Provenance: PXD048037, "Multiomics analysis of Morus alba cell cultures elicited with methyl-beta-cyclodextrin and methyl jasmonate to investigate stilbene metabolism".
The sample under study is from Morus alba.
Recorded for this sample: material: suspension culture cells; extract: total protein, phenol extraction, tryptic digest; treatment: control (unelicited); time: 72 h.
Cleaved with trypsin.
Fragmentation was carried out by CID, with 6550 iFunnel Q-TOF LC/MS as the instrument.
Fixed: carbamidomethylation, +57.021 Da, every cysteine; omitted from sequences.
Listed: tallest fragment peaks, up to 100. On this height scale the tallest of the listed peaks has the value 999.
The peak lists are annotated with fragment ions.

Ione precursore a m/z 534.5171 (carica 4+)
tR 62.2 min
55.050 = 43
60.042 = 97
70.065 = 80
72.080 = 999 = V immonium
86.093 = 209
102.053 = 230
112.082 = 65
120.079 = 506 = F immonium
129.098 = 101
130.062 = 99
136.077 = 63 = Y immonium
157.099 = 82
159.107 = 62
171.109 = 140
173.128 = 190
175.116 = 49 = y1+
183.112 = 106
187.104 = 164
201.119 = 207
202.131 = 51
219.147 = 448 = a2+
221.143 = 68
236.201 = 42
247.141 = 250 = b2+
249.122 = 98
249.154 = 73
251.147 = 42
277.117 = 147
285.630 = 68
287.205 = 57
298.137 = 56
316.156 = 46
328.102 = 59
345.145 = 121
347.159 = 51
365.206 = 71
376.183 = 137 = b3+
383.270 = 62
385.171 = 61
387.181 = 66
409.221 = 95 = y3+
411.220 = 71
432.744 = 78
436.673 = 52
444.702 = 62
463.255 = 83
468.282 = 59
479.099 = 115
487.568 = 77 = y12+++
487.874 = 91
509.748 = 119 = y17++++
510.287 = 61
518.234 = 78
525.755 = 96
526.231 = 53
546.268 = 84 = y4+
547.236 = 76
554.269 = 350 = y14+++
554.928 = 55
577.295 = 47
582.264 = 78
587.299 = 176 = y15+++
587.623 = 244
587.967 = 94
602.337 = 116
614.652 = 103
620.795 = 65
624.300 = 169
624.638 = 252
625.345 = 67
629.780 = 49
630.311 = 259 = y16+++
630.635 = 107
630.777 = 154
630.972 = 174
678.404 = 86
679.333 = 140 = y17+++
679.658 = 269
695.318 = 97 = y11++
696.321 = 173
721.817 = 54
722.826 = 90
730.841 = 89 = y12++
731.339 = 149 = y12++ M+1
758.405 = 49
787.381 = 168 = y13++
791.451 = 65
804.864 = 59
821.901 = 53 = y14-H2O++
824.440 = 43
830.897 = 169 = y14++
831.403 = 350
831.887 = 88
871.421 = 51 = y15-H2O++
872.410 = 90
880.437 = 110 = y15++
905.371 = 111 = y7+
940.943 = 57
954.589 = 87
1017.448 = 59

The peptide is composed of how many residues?
Peptide length = 18 residues.

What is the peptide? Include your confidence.
VFEVSLADLQKDEDHAYR [near certain]